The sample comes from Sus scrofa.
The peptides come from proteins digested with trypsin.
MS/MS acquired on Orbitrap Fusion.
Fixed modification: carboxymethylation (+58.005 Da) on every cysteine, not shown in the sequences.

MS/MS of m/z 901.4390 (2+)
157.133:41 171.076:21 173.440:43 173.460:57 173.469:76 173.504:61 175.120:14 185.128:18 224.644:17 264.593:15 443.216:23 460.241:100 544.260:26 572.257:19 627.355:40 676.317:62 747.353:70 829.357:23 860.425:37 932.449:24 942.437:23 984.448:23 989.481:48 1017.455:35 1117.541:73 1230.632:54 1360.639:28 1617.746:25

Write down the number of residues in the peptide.
It has 16 residues.

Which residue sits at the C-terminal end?
Lysine, symbol K.

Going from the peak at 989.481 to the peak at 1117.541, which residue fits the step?
That is a gap of 128.060, so it matches glutamine (Q) (residue mass 128.059).

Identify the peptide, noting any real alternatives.
AIEEELQEIASEPTDK 99%

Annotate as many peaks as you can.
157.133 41 a2+
171.076 21 ?
173.440 43 ?
173.460 57 ?
173.469 76 ?
173.504 61 ?
175.120 14 ?
185.128 18 b2+
224.644 17 ?
264.593 15 ?
443.216 23 b4+
460.241 100 y4+
544.260 26 a5+
572.257 19 b5+
627.355 40 ?
676.317 62 y6+
747.353 70 y7+
829.357 23 ?
860.425 37 y8+
932.449 24 ?
942.437 23 b8+
984.448 23 ?
989.481 48 y9+
1017.455 35 ?
1117.541 73 y10+
1230.632 54 y11+
1360.639 28 ?
1617.746 25 y14+

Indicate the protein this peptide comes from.
Matrilin-2 (MATN2, A0A287AXD3), residues 797 to 812; the same sequence is also encoded elsewhere (other genes: 24).

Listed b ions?
b2, b4, b5 and b8.

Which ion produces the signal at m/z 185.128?
m/z 185.128: b2+, the first 2 residues (AI), charge 1+.

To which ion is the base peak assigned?
Identity of m/z 460.241: y4+ - the last 4 residues (PTDK), charge 1+.